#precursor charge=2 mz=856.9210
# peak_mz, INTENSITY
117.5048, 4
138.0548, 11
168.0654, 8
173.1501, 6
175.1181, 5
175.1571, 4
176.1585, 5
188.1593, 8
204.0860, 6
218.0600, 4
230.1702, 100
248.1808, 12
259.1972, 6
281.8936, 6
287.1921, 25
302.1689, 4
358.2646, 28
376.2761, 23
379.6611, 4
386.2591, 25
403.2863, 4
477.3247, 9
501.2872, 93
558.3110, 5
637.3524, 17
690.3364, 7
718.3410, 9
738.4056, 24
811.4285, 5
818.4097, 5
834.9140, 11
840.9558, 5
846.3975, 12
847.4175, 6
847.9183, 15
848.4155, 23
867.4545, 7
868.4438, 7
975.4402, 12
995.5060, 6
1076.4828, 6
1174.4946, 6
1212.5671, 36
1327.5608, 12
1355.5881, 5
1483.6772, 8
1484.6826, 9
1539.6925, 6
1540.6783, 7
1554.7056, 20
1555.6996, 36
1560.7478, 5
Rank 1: [TMT6plex]-GVDGC[Carbamidomethyl]QETC[Carbamidomethyl]TK[TMT6plex]
Match probability: 0.99
Not ruled out: n/a
Formula: C63[13C]8H119N17[15N]2O25S2
Theoretical neutral mass: 1711.8275 Da
Bonds covered: 10 of 10
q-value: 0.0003
Source protein: Plasma kallikrein (KLKB1, Q2KJ63)
Position in protein: 316-326
Organism: Bos taurus
Observed mass: 1711.827 Da
Order taken from the database: none
Identified fragments: [(218.06, "internal GC[Carbamidomethyl]"), (230.17, "cleaved tag"), (259.20, "a1"), (287.19, "b1"), (358.26, "a2"), (376.28, "y1"), (386.26, "b2"), (477.32, "y2"), (501.29, "b3"), (558.31, "b4"), (637.35, "y3"), (718.34, "b5"), (738.41, "y4"), (846.40, "b6"), (847.92, "precursor-H2O++"), (848.42, "precursor-NH3++"), (867.45, "y5"), (975.44, "b7"), (995.51, "y6"), (1076.48, "b8"), (1212.57, "y8")]

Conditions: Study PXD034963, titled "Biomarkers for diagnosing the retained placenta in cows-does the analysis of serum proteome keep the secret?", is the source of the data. organism=Bos taurus. The study asked whether the serum proteome of dairy cows reveals biomarkers of retained placenta. Serum collected 12-24 h after calving from 9 cows with retained placenta and 6 with physiologic puerperium was compared by TMT-labelled LC-MS/MS, with each run holding five samples plus a pooled internal standard. Serum proteins (35 µg) reduced with DTT, alkylated with iodoacetamide, acetone-precipitated, trypsin-digested, TMT sixplex labelled with pooled internal standard; nanoLC on C18 50 cm column, 120 min gradient, Q Exactive DDA. The sample: material: serum; time: 12-24 h after calving; mixed groups: retained placenta and physiologic puerperium samples plus pooled internal standard. Cleavage enzyme: trypsin. Note that the instrument was Q Exactive.